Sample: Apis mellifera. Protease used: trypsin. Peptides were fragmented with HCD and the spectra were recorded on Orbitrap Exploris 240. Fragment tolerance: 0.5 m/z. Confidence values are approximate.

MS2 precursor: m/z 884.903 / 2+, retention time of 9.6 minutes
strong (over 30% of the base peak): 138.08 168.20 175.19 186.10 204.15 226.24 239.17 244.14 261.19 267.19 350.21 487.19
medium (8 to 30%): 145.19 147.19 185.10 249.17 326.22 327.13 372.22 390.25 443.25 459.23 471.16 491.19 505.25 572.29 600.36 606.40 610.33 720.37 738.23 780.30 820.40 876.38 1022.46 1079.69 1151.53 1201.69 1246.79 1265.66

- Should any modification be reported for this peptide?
  No, there is none to report.

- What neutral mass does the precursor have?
  Using (m/z − 1.00728) × 2, the mass is 1767.791 Da.

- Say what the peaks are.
  y1 = 147.19, y2 = 261.19, y3 = 390.25, y5 = 606.40, y7 = 780.30, y9 = 1022.46, y10 = 1151.53, y14 2+ = 820.40, b2 = 267.19, b4 = 505.25, y2-NH3 = 244.14, y3-H2O = 372.22, b2-H2O = 249.17, b3-H2O = 350.21, b4-H2O = 487.19, b5-H2O = 600.36, a2 = 239.17

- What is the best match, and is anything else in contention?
  EHTHIEEISSSEENK
Confidence: 0.99